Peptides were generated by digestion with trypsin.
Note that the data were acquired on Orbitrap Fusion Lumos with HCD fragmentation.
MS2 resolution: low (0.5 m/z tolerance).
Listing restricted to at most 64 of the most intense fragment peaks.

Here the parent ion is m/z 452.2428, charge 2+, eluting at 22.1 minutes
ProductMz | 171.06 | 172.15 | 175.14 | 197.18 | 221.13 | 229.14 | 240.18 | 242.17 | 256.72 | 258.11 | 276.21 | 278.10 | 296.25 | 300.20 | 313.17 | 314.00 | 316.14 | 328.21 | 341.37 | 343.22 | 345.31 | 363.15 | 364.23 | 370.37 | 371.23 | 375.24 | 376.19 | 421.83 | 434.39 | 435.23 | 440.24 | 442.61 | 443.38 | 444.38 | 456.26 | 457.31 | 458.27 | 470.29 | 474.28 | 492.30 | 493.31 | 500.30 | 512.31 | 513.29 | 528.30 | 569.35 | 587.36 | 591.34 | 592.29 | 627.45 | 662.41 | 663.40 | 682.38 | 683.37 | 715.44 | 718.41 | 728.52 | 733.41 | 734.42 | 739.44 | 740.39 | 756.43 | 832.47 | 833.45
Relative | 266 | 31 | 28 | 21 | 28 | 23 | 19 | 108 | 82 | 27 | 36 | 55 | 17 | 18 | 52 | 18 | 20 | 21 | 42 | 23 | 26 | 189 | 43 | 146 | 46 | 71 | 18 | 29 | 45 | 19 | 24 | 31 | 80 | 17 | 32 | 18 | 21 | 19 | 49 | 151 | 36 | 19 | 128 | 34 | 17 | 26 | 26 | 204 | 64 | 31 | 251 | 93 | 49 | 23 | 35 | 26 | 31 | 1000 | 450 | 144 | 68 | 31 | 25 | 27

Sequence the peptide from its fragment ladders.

The 2+ precursor at m/z 452.2428 corresponds to a neutral mass of 902.471 Da.

In the y series, reading runs from the C-terminus and begins at water plus a proton (19.018):
y2 276.21: +257.19 = maybe A + W, or E + K/Q, or R + T; order not shown
y3 363.15: +86.94 = S
y4 492.30: +129.15 = E
y5 591.34: +99.04 = V
y6 662.41: +71.07 = A
y7 733.41: +71.00 = A
y8 832.47: +99.06 = V
Interval from the last y ion to the full peptide (MH+): 71.01 = A

b-ion series, N-terminus onward, starting at 1.007 (a proton):
b2 171.06: +170.05 = maybe A + V, or G + L/I; order not shown
b3 242.17: +71.11 = A
b4 313.17: +71.00 = A

That gives AVAAVES[257.19]; these steps do not settle the rest.

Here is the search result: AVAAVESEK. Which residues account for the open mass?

EK weighs 257.138, for the gap of 257.19.
Peptide mass: 902.471 Da (calculated).

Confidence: very high, 99%
Peak annotations:
mz,ion
171.06,b2
242.17,b3
276.21,y2
313.17,b4
363.15,y3
364.23,y3 iso1
443.38,precursor-H2O^2+
474.28,y4-H2O
492.30,y4
493.31,y4 iso1
591.34,y5
592.29,y5 iso1
662.41,y6
663.40,y6 iso1
715.44,y7-H2O
733.41,y7
734.42,y7 iso1
739.44,b8-H2O
740.39,b8-H2O iso1
832.47,y8